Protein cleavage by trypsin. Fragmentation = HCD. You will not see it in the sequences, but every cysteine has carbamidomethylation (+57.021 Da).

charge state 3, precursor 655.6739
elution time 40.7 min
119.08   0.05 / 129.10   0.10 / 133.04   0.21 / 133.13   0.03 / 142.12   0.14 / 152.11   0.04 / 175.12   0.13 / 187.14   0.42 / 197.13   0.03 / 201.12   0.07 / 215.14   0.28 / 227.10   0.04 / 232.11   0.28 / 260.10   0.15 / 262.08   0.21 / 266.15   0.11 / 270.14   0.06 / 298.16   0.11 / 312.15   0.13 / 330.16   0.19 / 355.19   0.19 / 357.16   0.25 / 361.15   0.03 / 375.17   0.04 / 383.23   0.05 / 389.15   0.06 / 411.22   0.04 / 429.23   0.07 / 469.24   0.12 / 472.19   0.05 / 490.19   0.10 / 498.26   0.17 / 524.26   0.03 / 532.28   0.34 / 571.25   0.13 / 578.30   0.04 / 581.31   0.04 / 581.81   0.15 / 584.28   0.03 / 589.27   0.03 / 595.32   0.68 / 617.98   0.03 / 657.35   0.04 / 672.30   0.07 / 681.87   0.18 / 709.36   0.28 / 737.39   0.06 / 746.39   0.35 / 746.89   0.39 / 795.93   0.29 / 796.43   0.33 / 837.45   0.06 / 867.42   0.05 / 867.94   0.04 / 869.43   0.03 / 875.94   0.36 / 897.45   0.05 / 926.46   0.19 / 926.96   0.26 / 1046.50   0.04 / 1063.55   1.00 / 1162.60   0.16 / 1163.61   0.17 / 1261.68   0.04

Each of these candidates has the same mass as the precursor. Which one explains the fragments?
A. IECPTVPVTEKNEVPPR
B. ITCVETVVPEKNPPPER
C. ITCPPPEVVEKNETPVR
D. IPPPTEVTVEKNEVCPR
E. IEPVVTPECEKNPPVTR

Option B, ITCVETVVPEKNPPPER. Matching b and y ions: 2 for A, 17 for B, 6 for C, 3 for D and 2 for E.

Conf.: 99%
Peak annotations: 175.12 = y1 | 498.26 = y4 | 595.32 = y5 | 298.16 = y5^2+ | 709.36 = y6 | 837.45 = y7 | 1063.55 = y9 | 532.28 = y9^2+ | 581.81 = y10^2+ | 1261.68 = y11 | 681.87 = y12^2+ | 746.39 = y13^2+ | 795.93 = y14^2+ | 875.94 = y15^2+ | 926.46 = y16^2+ | 617.98 = y16^3+ | 215.14 = b2 | 375.17 = b3 | 737.39 = y13-H2O^2+ | 867.42 = y15-NH3^2+ | 197.13 = b2-H2O | 357.16 = b3-H2O | 187.14 = a2 | 201.12 = int. TV | 227.10 = int. PE | 232.11 = int. CV-CO | 260.10 = int. CV | 262.08 = int. TC | 312.15 = int. VET-H2O | 330.16 = int. VET | 355.19 = int. PEK | 389.15 = int. CVE | 429.23 = int. VETV | 469.24 = int. PEKN | 490.19 = int. TCVE | 133.04 = imm. C(cam) | 746.89 = y13^2+ isotope | 796.43 = y14^2+ isotope | 926.96 = y16^2+ isotope